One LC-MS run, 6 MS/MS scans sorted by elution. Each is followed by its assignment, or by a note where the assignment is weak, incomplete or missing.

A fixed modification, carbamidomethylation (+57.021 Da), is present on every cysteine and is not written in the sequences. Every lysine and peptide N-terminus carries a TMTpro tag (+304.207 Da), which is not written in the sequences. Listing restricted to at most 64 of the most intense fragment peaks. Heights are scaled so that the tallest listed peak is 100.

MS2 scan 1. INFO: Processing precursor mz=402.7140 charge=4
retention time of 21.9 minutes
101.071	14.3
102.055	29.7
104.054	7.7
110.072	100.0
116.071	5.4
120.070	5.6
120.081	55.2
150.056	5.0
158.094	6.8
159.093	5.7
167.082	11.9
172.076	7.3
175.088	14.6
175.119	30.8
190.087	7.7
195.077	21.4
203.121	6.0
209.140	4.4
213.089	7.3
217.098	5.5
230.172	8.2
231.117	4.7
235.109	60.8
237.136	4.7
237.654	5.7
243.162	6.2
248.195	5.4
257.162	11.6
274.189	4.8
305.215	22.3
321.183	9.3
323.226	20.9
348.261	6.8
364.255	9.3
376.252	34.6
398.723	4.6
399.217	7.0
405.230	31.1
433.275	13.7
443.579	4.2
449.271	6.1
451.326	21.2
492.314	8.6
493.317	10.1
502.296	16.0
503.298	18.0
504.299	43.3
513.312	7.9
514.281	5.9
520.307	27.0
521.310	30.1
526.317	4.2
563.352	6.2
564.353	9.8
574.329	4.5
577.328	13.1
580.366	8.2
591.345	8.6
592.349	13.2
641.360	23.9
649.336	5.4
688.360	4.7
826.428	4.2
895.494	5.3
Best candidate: DFQSGQHVMVR, almost certain
Explained intensity: 39%; Bonds covered: 5 of 10; Species: Mus musculus; Measured neutral mass: 1606.827 Da
Fragment matches:
101.071	14.3 = Q immonium
102.055	29.7 = unknown
104.054	7.7 = M immonium
110.072	100.0 = H immonium
116.071	5.4 = unknown
120.070	5.6 = unknown
120.081	55.2 = F immonium
150.056	5.0 = unknown
158.094	6.8 = y1-NH3
159.093	5.7 = unknown
167.082	11.9 = unknown
172.076	7.3 = unknown
175.088	14.6 = unknown
175.119	30.8 = y1
190.087	7.7 = unknown
195.077	21.4 = unknown
203.121	6.0 = y3++
209.140	4.4 = unknown
213.089	7.3 = unknown
217.098	5.5 = unknown
230.172	8.2 = unknown
231.117	4.7 = unknown
235.109	60.8 = unknown
237.136	4.7 = unknown
237.654	5.7 = unknown
243.162	6.2 = unknown
248.195	5.4 = unknown
257.162	11.6 = y2-NH3
274.189	4.8 = y2
305.215	22.3 = intact tag
321.183	9.3 = y5++
323.226	20.9 = unknown
348.261	6.8 = unknown
364.255	9.3 = unknown
376.252	34.6 = unknown
398.723	4.6 = unknown
399.217	7.0 = unknown
405.230	31.1 = y3
433.275	13.7 = unknown
443.579	4.2 = unknown
449.271	6.1 = unknown
451.326	21.2 = unknown
492.314	8.6 = unknown
493.317	10.1 = unknown
502.296	16.0 = unknown
503.298	18.0 = unknown
504.299	43.3 = y4
513.312	7.9 = unknown
514.281	5.9 = unknown
520.307	27.0 = unknown
521.310	30.1 = unknown
526.317	4.2 = unknown
563.352	6.2 = unknown
564.353	9.8 = unknown
574.329	4.5 = unknown
577.328	13.1 = unknown
580.366	8.2 = unknown
591.345	8.6 = unknown
592.349	13.2 = unknown
641.360	23.9 = y5
649.336	5.4 = unknown
688.360	4.7 = unknown
826.428	4.2 = unknown
895.494	5.3 = unknown

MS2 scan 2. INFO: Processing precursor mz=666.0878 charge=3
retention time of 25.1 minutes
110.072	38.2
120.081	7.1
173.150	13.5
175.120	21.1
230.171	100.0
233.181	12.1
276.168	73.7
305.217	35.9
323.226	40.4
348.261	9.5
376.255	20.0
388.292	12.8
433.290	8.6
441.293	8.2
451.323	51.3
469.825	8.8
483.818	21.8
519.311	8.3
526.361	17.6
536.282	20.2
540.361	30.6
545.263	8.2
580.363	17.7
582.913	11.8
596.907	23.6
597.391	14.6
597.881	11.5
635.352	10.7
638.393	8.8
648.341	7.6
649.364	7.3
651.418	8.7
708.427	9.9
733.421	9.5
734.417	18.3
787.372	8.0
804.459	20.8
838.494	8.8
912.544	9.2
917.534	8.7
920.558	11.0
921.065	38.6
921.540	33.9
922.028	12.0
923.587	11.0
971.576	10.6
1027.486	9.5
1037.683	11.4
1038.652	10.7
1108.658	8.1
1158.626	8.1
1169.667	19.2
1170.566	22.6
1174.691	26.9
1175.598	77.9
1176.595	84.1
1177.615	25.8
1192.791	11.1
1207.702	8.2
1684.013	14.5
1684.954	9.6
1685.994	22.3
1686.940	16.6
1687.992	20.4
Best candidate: KQTLLHSEK, almost certain
Explained intensity: 21%; Bonds covered: 6 of 8; Species: Mus musculus; Measured neutral mass: 1995.242 Da
Fragment matches:
110.072	38.2 = H immonium
120.081	7.1 = unknown
173.150	13.5 = unknown
175.120	21.1 = unknown
230.171	100.0 = unknown
233.181	12.1 = unknown
276.168	73.7 = unknown
305.217	35.9 = intact tag
323.226	40.4 = unknown
348.261	9.5 = unknown
376.255	20.0 = unknown
388.292	12.8 = unknown
433.290	8.6 = b2++
441.293	8.2 = unknown
451.323	51.3 = y1
469.825	8.8 = unknown
483.818	21.8 = b3++
519.311	8.3 = unknown
526.361	17.6 = unknown
536.282	20.2 = unknown
540.361	30.6 = b4++
545.263	8.2 = unknown
580.363	17.7 = y2
582.913	11.8 = unknown
596.907	23.6 = b5++
597.391	14.6 = unknown
597.881	11.5 = unknown
635.352	10.7 = unknown
638.393	8.8 = unknown
648.341	7.6 = unknown
649.364	7.3 = unknown
651.418	8.7 = unknown
708.427	9.9 = unknown
733.421	9.5 = unknown
734.417	18.3 = unknown
787.372	8.0 = unknown
804.459	20.8 = y4
838.494	8.8 = unknown
912.544	9.2 = unknown
917.534	8.7 = y5
920.558	11.0 = unknown
921.065	38.6 = unknown
921.540	33.9 = unknown
922.028	12.0 = unknown
923.587	11.0 = unknown
971.576	10.6 = unknown
1027.486	9.5 = unknown
1037.683	11.4 = unknown
1038.652	10.7 = unknown
1108.658	8.1 = unknown
1158.626	8.1 = unknown
1169.667	19.2 = unknown
1170.566	22.6 = unknown
1174.691	26.9 = unknown
1175.598	77.9 = unknown
1176.595	84.1 = unknown
1177.615	25.8 = unknown
1192.791	11.1 = b5
1207.702	8.2 = unknown
1684.013	14.5 = unknown
1684.954	9.6 = unknown
1685.994	22.3 = unknown
1686.940	16.6 = unknown
1687.992	20.4 = unknown

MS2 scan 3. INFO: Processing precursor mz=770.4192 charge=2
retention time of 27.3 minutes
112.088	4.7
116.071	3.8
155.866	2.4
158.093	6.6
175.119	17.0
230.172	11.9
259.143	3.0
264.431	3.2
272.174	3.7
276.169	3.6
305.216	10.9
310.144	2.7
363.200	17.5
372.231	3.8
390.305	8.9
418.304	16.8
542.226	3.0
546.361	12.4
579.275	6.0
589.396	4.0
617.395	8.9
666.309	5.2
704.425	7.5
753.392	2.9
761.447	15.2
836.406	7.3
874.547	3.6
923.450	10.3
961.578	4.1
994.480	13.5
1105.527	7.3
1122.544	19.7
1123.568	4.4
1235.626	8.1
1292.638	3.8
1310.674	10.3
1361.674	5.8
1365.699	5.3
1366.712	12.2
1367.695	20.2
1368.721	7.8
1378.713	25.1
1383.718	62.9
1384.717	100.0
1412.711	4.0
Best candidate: LQASGLSSESTR, almost certain
Explained intensity: 42%; Bonds covered: 10 of 11; Species: Mus musculus; Measured neutral mass: 1538.824 Da
Fragment matches:
112.088	4.7 = R-NH3 immonium
116.071	3.8 = unknown
155.866	2.4 = unknown
158.093	6.6 = y1-NH3
175.119	17.0 = y1
230.172	11.9 = unknown
259.143	3.0 = y2-NH3
264.431	3.2 = unknown
272.174	3.7 = unknown
276.169	3.6 = y2
305.216	10.9 = intact tag
310.144	2.7 = unknown
363.200	17.5 = y3
372.231	3.8 = unknown
390.305	8.9 = a1
418.304	16.8 = b1
542.226	3.0 = unknown
546.361	12.4 = b2
579.275	6.0 = y5
589.396	4.0 = a3
617.395	8.9 = b3
666.309	5.2 = y6
704.425	7.5 = b4
753.392	2.9 = unknown
761.447	15.2 = b5
836.406	7.3 = y8
874.547	3.6 = b6
923.450	10.3 = y9
961.578	4.1 = b7
994.480	13.5 = y10
1105.527	7.3 = y11-NH3
1122.544	19.7 = y11
1123.568	4.4 = unknown
1235.626	8.1 = unknown
1292.638	3.8 = unknown
1310.674	10.3 = unknown
1361.674	5.8 = unknown
1365.699	5.3 = b11
1366.712	12.2 = unknown
1367.695	20.2 = unknown
1368.721	7.8 = unknown
1378.713	25.1 = unknown
1383.718	62.9 = unknown
1384.717	100.0 = unknown
1412.711	4.0 = unknown

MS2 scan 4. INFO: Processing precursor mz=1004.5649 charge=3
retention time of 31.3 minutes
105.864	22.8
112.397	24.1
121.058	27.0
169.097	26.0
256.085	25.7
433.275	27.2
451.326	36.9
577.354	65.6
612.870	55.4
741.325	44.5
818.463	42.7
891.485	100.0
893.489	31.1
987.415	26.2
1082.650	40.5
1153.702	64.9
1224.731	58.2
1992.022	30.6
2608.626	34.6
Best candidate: VKDMAAPGTSSVPAPTAGNAEK, about even
Measured neutral mass: 3010.673 Da
Fragment matches:
105.864	22.8 = unknown
112.397	24.1 = unknown
121.058	27.0 = unknown
169.097	26.0 = AP internal
256.085	25.7 = unknown
433.275	27.2 = unknown
451.326	36.9 = y1
577.354	65.6 = b5++
612.870	55.4 = b6++
741.325	44.5 = unknown
818.463	42.7 = b11-H2O++
891.485	100.0 = unknown
893.489	31.1 = y6
987.415	26.2 = unknown
1082.650	40.5 = b4
1153.702	64.9 = b5
1224.731	58.2 = b6
1992.022	30.6 = unknown
2608.626	34.6 = unknown

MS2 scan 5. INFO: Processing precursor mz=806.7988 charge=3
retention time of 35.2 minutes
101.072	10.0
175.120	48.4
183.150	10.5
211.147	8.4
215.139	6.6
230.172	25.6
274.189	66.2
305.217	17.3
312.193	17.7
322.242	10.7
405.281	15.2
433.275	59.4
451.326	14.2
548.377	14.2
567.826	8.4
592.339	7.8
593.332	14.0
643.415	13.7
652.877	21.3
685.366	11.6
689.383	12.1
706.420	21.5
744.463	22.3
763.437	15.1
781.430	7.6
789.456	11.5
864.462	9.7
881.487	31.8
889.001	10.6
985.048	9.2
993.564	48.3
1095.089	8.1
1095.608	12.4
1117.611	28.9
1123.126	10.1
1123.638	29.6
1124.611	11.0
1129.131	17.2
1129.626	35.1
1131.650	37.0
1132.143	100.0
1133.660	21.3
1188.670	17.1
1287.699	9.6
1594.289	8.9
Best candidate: QPLTIQEVAPRPVGPQEVR, almost certain
Explained intensity: 50%; Bonds covered: 10 of 18; Species: Mus musculus; Measured neutral mass: 2417.375 Da
Fragment matches:
101.072	10.0 = Q immonium
175.120	48.4 = y1
183.150	10.5 = PL-CO internal
211.147	8.4 = PL internal
215.139	6.6 = LT internal
230.172	25.6 = unknown
274.189	66.2 = y2
305.217	17.3 = intact tag
312.193	17.7 = PLT internal
322.242	10.7 = unknown
405.281	15.2 = a1
433.275	59.4 = b1
451.326	14.2 = unknown
548.377	14.2 = unknown
567.826	8.4 = y10++
592.339	7.8 = unknown
593.332	14.0 = unknown
643.415	13.7 = b3
652.877	21.3 = y12++
685.366	11.6 = y6
689.383	12.1 = unknown
706.420	21.5 = unknown
744.463	22.3 = b4
763.437	15.1 = unknown
781.430	7.6 = y14++
789.456	11.5 = unknown
864.462	9.7 = y8-NH3
881.487	31.8 = y8
889.001	10.6 = unknown
985.048	9.2 = y18-NH3++
993.564	48.3 = y18++
1095.089	8.1 = unknown
1095.608	12.4 = unknown
1117.611	28.9 = y10-NH3
1123.126	10.1 = unknown
1123.638	29.6 = unknown
1124.611	11.0 = unknown
1129.131	17.2 = unknown
1129.626	35.1 = unknown
1131.650	37.0 = unknown
1132.143	100.0 = unknown
1133.660	21.3 = unknown
1188.670	17.1 = unknown
1287.699	9.6 = unknown
1594.289	8.9 = unknown

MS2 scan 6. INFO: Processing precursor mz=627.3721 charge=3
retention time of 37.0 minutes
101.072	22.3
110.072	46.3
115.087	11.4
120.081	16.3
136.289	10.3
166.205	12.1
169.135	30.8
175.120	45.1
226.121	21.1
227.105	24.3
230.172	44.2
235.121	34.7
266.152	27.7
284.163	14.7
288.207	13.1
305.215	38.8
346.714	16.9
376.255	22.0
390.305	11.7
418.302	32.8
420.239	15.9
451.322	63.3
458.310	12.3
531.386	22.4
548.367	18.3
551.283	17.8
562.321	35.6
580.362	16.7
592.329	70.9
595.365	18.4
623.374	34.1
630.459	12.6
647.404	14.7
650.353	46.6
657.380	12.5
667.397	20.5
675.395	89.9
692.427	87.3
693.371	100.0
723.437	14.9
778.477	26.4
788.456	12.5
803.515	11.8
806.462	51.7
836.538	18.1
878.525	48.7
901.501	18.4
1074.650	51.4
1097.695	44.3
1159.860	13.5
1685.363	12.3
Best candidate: ATDTLPVSVPHVIAR, almost certain
Explained intensity: 52%; Bonds covered: 9 of 14; Species: Mus musculus; Measured neutral mass: 1879.094 Da
Fragment matches:
101.072	22.3 = unknown
110.072	46.3 = H immonium
115.087	11.4 = unknown
120.081	16.3 = unknown
136.289	10.3 = unknown
166.205	12.1 = unknown
169.135	30.8 = unknown
175.120	45.1 = y1
226.121	21.1 = unknown
227.105	24.3 = unknown
230.172	44.2 = unknown
235.121	34.7 = PH internal
266.152	27.7 = PVS-H2O internal
284.163	14.7 = PVS internal
288.207	13.1 = unknown
305.215	38.8 = intact tag
346.714	16.9 = y6++
376.255	22.0 = b1
390.305	11.7 = unknown
418.302	32.8 = unknown
420.239	15.9 = unknown
451.322	63.3 = unknown
458.310	12.3 = y4
531.386	22.4 = unknown
548.367	18.3 = unknown
551.283	17.8 = unknown
562.321	35.6 = unknown
580.362	16.7 = unknown
592.329	70.9 = b3
595.365	18.4 = y5
623.374	34.1 = unknown
630.459	12.6 = unknown
647.404	14.7 = unknown
650.353	46.6 = unknown
657.380	12.5 = unknown
667.397	20.5 = unknown
675.395	89.9 = y6-NH3
692.427	87.3 = y6
693.371	100.0 = b4
723.437	14.9 = unknown
778.477	26.4 = unknown
788.456	12.5 = b5-H2O
803.515	11.8 = unknown
806.462	51.7 = b5
836.538	18.1 = unknown
878.525	48.7 = y8
901.501	18.4 = unknown
1074.650	51.4 = y10
1097.695	44.3 = unknown
1159.860	13.5 = unknown
1685.363	12.3 = unknown

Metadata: Sample species: Mus musculus. Protein digestion was performed with trypsin. Instrument used: Orbitrap Fusion Lumos.